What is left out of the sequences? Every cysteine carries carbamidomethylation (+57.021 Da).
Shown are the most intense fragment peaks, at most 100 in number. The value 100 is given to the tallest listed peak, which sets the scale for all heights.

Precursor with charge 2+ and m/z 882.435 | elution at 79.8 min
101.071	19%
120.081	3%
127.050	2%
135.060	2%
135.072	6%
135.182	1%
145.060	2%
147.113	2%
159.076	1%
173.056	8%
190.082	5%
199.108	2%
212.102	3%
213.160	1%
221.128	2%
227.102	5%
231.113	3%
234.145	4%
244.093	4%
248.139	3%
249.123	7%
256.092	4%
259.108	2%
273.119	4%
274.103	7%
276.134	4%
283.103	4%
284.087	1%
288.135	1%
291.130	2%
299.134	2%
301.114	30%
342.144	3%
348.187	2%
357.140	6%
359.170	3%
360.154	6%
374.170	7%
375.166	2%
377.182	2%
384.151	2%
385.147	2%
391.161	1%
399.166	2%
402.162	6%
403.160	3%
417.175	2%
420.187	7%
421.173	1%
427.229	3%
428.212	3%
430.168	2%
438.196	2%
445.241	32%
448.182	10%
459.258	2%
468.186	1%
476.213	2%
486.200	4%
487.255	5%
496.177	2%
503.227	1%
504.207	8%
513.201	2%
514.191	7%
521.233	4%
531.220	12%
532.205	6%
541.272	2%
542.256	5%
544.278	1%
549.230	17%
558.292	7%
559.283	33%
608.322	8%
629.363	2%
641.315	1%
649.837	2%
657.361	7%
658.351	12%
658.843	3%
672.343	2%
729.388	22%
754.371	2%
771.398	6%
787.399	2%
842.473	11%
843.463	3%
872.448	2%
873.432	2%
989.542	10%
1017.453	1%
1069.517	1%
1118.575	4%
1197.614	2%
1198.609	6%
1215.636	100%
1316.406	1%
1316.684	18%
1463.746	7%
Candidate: GDQFTPEFIAVNPNSK - 0.99
PTMs: none
Theoretical neutral mass: 1762.8526 Da
Share of listed intensity explained: 79%
Cleavages seen: 14 of 15
Protein: Glutathione S-transferase (AXG93_3846s1010, A0A176VKM0)
Species: Marchantia polymorpha
Measured neutral mass: 1762.855 Da
Residues the ladder does not order: G1-D2
Fragment ions: {"y11": 1215.636, "y5": 559.283, "y4": 445.241, "b3": 301.114, "y7": 729.388, "imm(Q)": 101.071, "y12": 1316.684, "b5": 549.230, "y6": 658.351, "b5-18": 531.220, "y8": 842.473, "b4": 448.182, "y9": 989.542, "b2": 173.056, "y11^2": 608.322, "a4": 420.187, "int FT": 249.123, "int PEFIA": 558.292, "int PEF": 374.170, "int PEFIAV": 657.361, "y13": 1463.746, "y11-17": 1198.609, "b5-17": 532.205, "int PE": 227.102, "int PEFI": 487.255, "y5-17": 542.256, "a5": 521.233, "int DQ": 244.093, "y2": 234.145, "y10": 1118.575, "b3-18": 283.103, "a3": 273.119, "int QF": 276.134, "y4-17": 428.212, "y12^2": 658.843, "int QF-28": 248.139, "int QFT-18": 359.170, "int NP": 212.102, "imm(F)": 120.081, "int FT-18": 231.113, "y4-18": 427.229, "int TP": 199.108, "prec-18^2": 873.432, "y3": 348.187, "y5-18": 541.272, "y1": 147.113, "int QFT": 377.182, "b4-18": 430.168, "int PNS": 299.134, "int FT-28": 221.128, "y12-18^2": 649.837, "y14-18^2": 787.399, "a2": 145.060, "int DQF": 391.161, "b3-17": 284.087}

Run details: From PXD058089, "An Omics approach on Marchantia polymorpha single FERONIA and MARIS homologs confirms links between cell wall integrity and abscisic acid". Taxonomy: Marchantia polymorpha. Sample conditions: run type: fraction series; material: thallus with rhizoids; pooled conditions: Tak-1, Tak-2, Mpfer-1, Mpmri-1; extract: strong cation exchange fractionation; fraction: SCX fraction 5. The peptides result from digestion with trypsin. Instrument and fragmentation method: Q Exactive Plus, HCD.